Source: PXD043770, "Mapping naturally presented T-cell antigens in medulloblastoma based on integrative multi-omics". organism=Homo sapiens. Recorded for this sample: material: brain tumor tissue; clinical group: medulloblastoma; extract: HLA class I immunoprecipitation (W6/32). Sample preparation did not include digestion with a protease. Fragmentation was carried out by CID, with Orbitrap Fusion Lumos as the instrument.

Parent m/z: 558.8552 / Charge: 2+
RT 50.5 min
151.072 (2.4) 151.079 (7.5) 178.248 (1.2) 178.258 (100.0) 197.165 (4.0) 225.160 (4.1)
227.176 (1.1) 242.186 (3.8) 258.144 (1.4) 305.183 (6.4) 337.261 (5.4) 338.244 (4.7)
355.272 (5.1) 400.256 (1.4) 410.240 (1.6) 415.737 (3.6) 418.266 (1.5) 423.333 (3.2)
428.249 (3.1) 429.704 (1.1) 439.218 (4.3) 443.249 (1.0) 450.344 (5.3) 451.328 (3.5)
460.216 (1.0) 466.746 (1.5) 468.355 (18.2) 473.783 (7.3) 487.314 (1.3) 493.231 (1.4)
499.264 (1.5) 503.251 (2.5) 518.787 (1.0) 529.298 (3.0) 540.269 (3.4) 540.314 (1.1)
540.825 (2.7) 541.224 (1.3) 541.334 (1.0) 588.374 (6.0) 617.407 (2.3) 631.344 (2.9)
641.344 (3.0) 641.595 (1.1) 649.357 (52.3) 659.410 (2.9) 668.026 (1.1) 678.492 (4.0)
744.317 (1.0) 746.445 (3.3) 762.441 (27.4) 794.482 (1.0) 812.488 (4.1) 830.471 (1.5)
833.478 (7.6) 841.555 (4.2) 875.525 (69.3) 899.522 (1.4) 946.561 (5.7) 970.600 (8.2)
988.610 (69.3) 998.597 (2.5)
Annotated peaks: y_3 at 439.22, y_5 at 649.36, y_6 at 762.44, y_7 at 875.53, y_8 at 988.61, b_2 at 242.19, b_3 at 355.27, b_4 at 468.36, b_6 at 678.49, b_7 at 841.56, b_8 at 970.60, y_2-H2O at 258.14, y_5-H2O at 631.34, b_2-NH3 at 225.16, b_3-H2O at 337.26, b_3-NH3 at 338.24, b_4-H2O at 450.34, b_4-NH3 at 451.33, int LI at 227.18, int PIYE at 503.25
Candidate: KLIIPIYEK
Chance of being right: 99%
Other possibilities: none in contention
Chemical formula: C55H93N11O13
Mass error: +0.4 ppm
Intensity explained: 59%
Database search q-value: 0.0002
From protein: Dedicator of cytokinesis protein 9 (DOCK9, Q9BZ29)
Protein positions: 1739-1747
Species: Homo sapiens
Neutral mass: 1115.696 Da